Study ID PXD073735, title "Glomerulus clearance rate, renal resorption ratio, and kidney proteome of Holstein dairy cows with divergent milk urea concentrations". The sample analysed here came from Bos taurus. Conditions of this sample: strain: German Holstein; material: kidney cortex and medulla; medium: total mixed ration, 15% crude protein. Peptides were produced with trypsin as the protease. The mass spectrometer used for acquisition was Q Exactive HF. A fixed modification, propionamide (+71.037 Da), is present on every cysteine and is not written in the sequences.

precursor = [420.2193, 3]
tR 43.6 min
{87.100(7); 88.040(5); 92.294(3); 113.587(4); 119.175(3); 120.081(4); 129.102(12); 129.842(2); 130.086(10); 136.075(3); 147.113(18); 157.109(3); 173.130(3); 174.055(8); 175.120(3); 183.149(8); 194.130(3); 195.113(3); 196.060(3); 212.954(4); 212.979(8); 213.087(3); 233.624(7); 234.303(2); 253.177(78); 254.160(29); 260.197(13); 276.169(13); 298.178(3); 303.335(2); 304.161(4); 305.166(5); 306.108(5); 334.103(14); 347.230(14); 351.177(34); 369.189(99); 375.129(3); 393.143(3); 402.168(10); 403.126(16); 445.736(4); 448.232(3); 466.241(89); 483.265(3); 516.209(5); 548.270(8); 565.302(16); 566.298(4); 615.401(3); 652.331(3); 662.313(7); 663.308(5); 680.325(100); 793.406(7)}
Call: RPDPIDW[Dioxidation]SLK (0.90)
Theoretical neutral mass: 1257.6354 Da; Precursor error: +0.6 ppm; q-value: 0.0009; Measured neutral mass: 1257.636 Da
Annotated peaks: y(1) = 147.11, y(2) = 260.20, y(3) = 347.23, y(4) = 565.30, y(5) = 680.33, y(6) = 793.41, y(7)(2+) = 445.74, b(2) = 254.16, b(3) = 369.19, b(4) = 466.24, b(4)(2+) = 233.62, y(1)-H2O = 129.10, y(1)-NH3 = 130.09, y(4)-NH3 = 548.27, y(5)-H2O = 662.31, b(3)-H2O = 351.18, b(4)-H2O = 448.23, PD internal = 213.09, W[Dioxidation]S internal = 306.11, DW[Dioxidation] internal = 334.10, immonium D = 88.04